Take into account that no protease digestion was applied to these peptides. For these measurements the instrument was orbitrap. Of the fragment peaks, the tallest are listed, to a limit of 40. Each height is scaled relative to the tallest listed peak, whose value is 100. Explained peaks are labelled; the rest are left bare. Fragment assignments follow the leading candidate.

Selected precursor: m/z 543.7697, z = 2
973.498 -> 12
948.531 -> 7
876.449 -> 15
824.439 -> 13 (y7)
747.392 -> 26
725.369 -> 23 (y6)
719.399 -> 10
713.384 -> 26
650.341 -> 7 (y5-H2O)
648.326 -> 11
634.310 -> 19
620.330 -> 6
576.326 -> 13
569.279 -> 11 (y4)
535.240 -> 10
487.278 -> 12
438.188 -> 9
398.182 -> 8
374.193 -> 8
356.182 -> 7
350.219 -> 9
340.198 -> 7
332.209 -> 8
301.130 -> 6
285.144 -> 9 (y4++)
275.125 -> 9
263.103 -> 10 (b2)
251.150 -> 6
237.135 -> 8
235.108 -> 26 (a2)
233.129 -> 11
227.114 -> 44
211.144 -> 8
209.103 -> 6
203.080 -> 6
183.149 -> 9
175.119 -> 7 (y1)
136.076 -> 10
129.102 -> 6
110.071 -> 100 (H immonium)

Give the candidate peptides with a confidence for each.
DFVGVHQER - 0.99
Looks chimeric with: LPYHHVIHA, 2+, precursor 543.80. Ions: b2 211.144, y2 227.114, y3 340.198, y5 576.326, b5 648.326, y6 713.384, b6 747.392, y7 876.449, y8 973.498